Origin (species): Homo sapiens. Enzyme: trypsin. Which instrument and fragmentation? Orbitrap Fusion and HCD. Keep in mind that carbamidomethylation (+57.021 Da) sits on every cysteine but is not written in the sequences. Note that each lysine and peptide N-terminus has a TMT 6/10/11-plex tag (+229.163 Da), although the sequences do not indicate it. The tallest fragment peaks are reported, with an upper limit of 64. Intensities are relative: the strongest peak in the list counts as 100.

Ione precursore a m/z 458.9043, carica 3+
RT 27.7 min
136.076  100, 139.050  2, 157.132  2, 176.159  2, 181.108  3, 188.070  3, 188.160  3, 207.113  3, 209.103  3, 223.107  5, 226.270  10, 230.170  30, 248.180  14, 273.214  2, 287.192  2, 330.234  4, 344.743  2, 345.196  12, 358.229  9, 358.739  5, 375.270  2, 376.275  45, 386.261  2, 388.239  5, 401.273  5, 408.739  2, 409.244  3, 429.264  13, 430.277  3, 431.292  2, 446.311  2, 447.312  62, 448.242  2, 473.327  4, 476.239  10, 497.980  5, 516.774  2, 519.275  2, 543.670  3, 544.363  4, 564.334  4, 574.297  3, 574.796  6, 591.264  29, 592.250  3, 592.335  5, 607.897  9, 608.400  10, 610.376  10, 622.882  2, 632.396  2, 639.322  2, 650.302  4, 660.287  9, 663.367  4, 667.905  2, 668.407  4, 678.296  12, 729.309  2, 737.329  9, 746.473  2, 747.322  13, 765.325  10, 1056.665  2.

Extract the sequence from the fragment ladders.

In neutral form, the 3+ precursor at m/z 458.9043 has a mass of 1373.691 Da.

y ladder as read from the C-terminus, with water plus a proton (19.018) as the base:
y1 376.275: +357.257 = K(+229.16)
y2 447.312: +71.037 = A
y3 610.376: +163.064 = Y
Final y -> MH+: 764.32 = a stretch that the mass alone does not identify

b series, read from the N-terminus, starting from a proton (1.007):
b1 345.196: +344.189 = D with the terminal +229.16
b2 476.239: +131.043 = M
b3 591.264: +115.025 = D
b4 678.296: +87.032 = S
b5 765.325: +87.029 = S
What remains between the final b ion and the whole peptide (MH+, less water)? 591.36 = a stretch that the mass alone does not identify

Record: peptide DMDSSYAK, matched; mass 1373.690 Da, calculated.

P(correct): 99%
Interpreted peaks: y1 at 376.275, y2 at 447.312, y3 at 610.376, b1 at 345.196, b2 at 476.239, b3 at 591.264, b4 at 678.296, b5 at 765.325, b4-H2O at 660.287, b5-H2O at 747.322, a2 at 448.242, a4 at 650.302, a5 at 737.329, imm. Y at 136.076, whole tag at 230.170